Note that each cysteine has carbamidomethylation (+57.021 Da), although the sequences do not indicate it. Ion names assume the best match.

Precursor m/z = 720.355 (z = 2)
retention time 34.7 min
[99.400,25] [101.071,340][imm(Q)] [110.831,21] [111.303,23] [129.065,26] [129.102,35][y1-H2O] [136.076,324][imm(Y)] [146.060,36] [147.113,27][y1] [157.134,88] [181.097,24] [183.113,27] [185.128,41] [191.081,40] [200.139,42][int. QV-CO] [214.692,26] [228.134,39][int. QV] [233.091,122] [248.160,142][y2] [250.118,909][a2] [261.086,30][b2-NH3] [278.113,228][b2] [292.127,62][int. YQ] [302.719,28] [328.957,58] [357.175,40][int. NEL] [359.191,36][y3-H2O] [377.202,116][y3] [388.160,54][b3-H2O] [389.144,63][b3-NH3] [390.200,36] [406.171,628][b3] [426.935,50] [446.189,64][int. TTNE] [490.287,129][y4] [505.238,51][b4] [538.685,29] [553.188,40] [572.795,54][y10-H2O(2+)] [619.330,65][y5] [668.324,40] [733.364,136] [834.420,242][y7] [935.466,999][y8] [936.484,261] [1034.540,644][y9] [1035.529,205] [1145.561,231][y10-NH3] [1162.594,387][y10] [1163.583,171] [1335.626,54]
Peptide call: NYQVTTNELETK (prob. 99%)
Molecular formula: C61H98N16O24
Monoisotopic mass: 1438.6940 Da
Bonds covered: 9 of 11
Residues the ladder does not order: N1-Y2, T6-N7

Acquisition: The sample analysed here came from Paramecium tetraurelia. The study asks how the Paramecium PiggyMac (Pgm) domesticated transposase and its PgmL partners are targeted during programmed DNA elimination. Proximity labelling proteomes of Pgm and PgmL4a revealed condensin I subunits, and immunoprecipitations of a developmental condensin tested its physical links to the cleavage machinery. The peptides come from proteins digested with trypsin. Instrument for these spectra: timsTOF Pro 2.